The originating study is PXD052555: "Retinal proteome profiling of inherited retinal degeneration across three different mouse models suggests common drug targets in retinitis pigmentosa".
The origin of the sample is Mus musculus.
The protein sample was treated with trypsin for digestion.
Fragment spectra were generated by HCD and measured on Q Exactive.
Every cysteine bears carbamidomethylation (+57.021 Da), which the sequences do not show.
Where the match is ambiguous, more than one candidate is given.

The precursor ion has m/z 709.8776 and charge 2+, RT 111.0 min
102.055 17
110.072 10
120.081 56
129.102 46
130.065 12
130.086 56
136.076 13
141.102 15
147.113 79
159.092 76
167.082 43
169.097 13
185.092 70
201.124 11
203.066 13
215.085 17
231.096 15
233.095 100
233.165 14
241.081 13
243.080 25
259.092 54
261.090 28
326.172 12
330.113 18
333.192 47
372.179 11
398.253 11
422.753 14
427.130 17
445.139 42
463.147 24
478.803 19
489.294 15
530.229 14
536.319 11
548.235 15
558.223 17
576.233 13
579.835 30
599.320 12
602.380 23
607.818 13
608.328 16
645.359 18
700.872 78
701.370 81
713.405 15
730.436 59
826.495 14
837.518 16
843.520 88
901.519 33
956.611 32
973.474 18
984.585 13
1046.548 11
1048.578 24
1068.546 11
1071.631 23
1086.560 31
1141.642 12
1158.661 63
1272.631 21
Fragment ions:
a(2) 233.095
y(6) 843.520
precursor-18^2+i 701.370
y(1) 147.113
precursor-18^2 700.872
imm(W) 159.092
y(9) 1158.661
y(5) 730.436
y(1)-17 130.086
y(2) 333.192
y(1)-18 129.102
b(4)-18 445.139
y(7) 956.611
b(9) 1086.560
y(9)^2 579.835
b(2) 261.090
b(2)-18 243.080
b(4) 463.147
y(8) 1071.631
y(4) 602.380
b(10) 1272.631
y(7)^2 478.803
y(10)^2 645.359
b(8) 973.474
b(3)-18 330.113
a(1) 102.055
b(5)-18 558.223
y(5)-17 713.405
a(5) 548.235
y(6)-17 826.495
SD internal 203.066
b(5) 576.233
y(9)-17 1141.642
IQR internal 398.253
y(8)^2 536.319
b(9)-18 1068.546
Putative IDs:
1. EMSDIIQRLWK, confident, 99%
Modifications: none
Calculated mass: 1417.7388 Da
Mass error: +1.3 ppm
Neutral mass: 1417.741 Da